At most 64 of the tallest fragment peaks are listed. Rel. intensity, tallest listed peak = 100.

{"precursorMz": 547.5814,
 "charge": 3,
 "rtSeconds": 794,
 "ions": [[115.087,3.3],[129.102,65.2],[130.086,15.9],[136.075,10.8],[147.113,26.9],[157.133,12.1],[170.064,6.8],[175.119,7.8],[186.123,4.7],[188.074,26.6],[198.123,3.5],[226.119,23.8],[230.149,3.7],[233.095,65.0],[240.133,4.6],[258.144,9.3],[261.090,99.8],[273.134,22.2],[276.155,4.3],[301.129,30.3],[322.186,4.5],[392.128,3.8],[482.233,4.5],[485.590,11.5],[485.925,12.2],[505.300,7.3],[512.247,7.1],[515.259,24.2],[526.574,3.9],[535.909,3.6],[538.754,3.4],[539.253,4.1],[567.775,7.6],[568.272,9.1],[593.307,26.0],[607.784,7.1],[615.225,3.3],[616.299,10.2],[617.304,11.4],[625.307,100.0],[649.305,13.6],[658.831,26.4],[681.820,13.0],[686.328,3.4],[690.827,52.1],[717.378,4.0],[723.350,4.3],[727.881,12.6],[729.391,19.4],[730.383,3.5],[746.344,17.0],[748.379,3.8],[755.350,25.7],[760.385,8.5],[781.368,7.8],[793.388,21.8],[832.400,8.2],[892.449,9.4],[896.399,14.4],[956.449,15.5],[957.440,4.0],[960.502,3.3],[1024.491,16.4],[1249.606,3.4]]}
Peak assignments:
147.113  y1 +K
276.155  y2 +E
505.300  y4 +TK
781.368  y6 +EM[Oxidation]
896.399  y7 +D
1024.491  y8 +K
1249.606  y10 +PQ
625.307  y10 2+
690.827  y11 2+ +M
755.350  y12 2+ +E
261.090  b2 +ME
392.128  b3 +M
129.102  y1-H2O
130.086  y1-NH3
258.144  y2-H2O
717.378  y6-CH4SO
832.400  y7-CH4SO
960.502  y8-CH4SO
567.775  y9-H2O 2+
568.272  y9-NH3 2+
593.307  y10-CH4SO 2+
616.299  y10-H2O 2+
658.831  y11-CH4SO 2+
681.820  y11-H2O 2+
723.350  y12-CH4SO 2+
746.344  y12-H2O 2+
233.095  a2
198.123  internal-PQ-CO
226.119  internal-PQ
230.149  internal-TK
Hits:
1. MEMPQKDEM[Oxidation]TKEK [99%]
PTMs: oxidation on M9
Mass error: -1.9 ppm
Intensity explained: 66%
Backbone bonds with an ion: 9 of 12
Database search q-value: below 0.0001
Protein's organism: Nasonia vitripennis
Neutral mass: 1639.722 Da

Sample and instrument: The material is from Nasonia vitripennis. enzyme=trypsin. Spectra from Q Exactive HF.